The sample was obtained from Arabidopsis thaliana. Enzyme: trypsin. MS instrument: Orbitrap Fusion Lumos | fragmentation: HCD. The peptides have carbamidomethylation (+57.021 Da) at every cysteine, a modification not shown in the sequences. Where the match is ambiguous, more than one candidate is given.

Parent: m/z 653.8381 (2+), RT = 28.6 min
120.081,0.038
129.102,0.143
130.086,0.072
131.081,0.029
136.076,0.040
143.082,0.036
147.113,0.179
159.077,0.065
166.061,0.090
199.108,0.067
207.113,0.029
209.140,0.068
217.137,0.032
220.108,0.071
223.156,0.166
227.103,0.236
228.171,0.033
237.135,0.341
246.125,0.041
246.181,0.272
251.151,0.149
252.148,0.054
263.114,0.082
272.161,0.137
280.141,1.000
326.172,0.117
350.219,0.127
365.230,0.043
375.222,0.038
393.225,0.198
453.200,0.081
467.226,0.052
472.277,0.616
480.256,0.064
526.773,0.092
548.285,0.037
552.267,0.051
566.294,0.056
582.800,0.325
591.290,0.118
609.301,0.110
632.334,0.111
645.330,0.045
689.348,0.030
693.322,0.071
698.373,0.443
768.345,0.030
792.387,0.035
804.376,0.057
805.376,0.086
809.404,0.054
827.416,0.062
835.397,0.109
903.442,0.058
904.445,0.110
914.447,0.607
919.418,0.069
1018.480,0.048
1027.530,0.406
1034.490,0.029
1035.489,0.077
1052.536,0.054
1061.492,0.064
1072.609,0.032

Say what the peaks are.
147.113 [y1 +K]; 246.181 [y2 +V]; 375.222 [y3 +E]; 472.277 [y4 +P]; 698.373 [y6 +PE]; 827.416 [y7 +E]; 914.447 [y8 +S]; 1027.530 [y9 +I]; 582.800 [y10(2+) +H]; 143.082 [b1 +(carb)-V]; 280.141 [b2 +H]; 393.225 [b3 +I]; 480.256 [b4 +S]; 609.301 [b5 +E]; 835.397 [b7 +PE]; 1061.492 [b9 +PE]; 129.102 [y1-H2O]; 130.086 [y1-NH3]; 228.171 [y2-H2O]; 809.404 [y7-H2O]; 591.290 [b5-H2O]; 252.148 [a2]; 365.230 [a3]; 645.330 [parent-NH3(2+)]; 199.108 [int EP-CO]; 223.156 [int HI-CO]; 227.103 [int EP]; 251.151 [int HI]; 326.172 [int PEV]; 453.200 [int EPEP]; 467.226 [int HISE]; 552.267 [int PEPEV]

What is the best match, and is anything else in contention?
1. (carb)-VHISEPEPEVK (fairly high)